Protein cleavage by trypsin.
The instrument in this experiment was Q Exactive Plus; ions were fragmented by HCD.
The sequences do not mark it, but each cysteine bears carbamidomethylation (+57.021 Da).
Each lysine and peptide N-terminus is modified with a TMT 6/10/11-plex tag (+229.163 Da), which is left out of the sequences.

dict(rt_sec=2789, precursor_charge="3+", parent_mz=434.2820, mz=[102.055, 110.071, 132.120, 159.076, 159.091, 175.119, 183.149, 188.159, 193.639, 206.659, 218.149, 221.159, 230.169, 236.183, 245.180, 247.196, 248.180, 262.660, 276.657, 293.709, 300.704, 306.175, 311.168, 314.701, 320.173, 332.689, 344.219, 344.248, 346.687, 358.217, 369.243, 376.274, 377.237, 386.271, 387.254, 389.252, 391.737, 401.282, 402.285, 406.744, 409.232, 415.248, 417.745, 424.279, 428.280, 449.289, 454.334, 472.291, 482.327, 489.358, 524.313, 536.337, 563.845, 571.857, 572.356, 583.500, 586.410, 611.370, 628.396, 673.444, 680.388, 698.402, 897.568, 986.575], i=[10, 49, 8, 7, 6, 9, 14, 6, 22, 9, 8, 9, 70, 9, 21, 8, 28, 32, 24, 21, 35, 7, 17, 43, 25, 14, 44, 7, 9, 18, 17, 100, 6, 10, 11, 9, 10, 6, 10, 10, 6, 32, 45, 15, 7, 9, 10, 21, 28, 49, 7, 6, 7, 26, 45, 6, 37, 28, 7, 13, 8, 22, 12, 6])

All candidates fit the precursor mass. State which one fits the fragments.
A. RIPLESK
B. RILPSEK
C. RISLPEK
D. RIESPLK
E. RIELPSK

Best fit: D
Counting the matched b and y ions gives 3 for A, 3 for B, 3 for C, 12 for D and 6 for E.

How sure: 99%
Labelled peaks: 102.055 [imm. E], 193.639 [b1^2], 230.169 [tag ion], 245.180 [y2^2], 293.709 [y3^2], 314.701 [b3^2], 358.217 [b4^2], 376.274 [y1], 386.271 [b1], 406.744 [b5^2], 428.280 [precursor-18^3], 482.327 [b2-17], 489.358 [y2], 586.410 [y3], 611.370 [b3-17], 628.396 [b3], 673.444 [y4], 698.402 [b4-17]